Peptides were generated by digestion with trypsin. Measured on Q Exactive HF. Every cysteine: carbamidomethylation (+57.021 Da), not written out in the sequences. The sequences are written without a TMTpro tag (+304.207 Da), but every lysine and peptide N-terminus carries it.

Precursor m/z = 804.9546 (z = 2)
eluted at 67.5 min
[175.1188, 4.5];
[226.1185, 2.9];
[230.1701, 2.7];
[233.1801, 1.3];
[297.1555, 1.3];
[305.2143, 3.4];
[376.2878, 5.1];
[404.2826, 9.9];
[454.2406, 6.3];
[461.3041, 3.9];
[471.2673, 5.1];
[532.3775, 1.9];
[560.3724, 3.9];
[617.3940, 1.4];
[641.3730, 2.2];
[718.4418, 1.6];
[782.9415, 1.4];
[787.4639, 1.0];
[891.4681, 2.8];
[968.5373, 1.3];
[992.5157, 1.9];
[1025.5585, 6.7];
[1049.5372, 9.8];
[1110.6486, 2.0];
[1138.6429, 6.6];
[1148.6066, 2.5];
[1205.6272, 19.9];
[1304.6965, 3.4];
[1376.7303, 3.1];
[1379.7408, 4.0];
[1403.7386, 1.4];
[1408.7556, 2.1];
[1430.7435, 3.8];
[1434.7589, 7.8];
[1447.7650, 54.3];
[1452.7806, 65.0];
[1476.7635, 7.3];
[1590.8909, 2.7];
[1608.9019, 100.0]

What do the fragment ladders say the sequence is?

The precursor is at m/z 804.9546, its charge is 2+, and its neutral mass is 1607.895 Da.

The y-ion series, read from the C-terminus, with a start of 19.018 (water plus a proton):
y1 175.1188: +156.1010 = R
y? 471.2673: +296.1485 = a gap (residues unknown)
y? 641.3730: +170.1057 = tentatively A + V, or G + L/I, order unknown
y? 891.4681: +250.0951 = tentatively S + Y, order unknown
y? 992.5157: +101.0476 = T
y? 1049.5372: +57.0215 = G
y? 1148.6066: +99.0694 = V
y? 1205.6272: +57.0206 = G
Step from the final y ion to the whole peptide (MH+): 403.27 = V with the terminal +304.21

b ions in order from the N-terminus, measured from a proton (1.007):
b1 404.2826: +403.2753 = V with the terminal +304.21
b2 461.3041: +57.0215 = G
b3 560.3724: +99.0683 = V
b4 617.3940: +57.0216 = G
b5 718.4418: +101.0478 = T
b7 968.5373: +250.0955 = tentatively S + Y, order unknown
b8 1025.5585: +57.0212 = G
b9 1138.6429: +113.0844 = L/I

Combined: VGVGT{250.0955}GL{296.1485}R. These steps give only the mass of each gap. Each L may be isoleucine.

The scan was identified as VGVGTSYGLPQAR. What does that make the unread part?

SY accounts for the 250.0955 gap (calc. 250.095).
PQA accounts for the 296.1485 gap (calc. 296.148).
Peptide mass: 1607.896 Da (calculated).

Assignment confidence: secure
Fragment ions:
  175.1188 y1
  297.1555 PQA internal
  305.2143 whole tag
  376.2878 a1
  404.2826 b1
  454.2406 y4-NH3
  461.3041 b2
  471.2673 y4
  532.3775 a3
  560.3724 b3
  617.3940 b4
  641.3730 y6
  718.4418 b5
  787.4639 b6-H2O
  891.4681 y8
  968.5373 b7
  992.5157 y9
  1025.5585 b8
  1049.5372 y10
  1110.6486 a9
  1138.6429 b9
  1148.6066 y11
  1205.6272 y12
  1608.9019 parent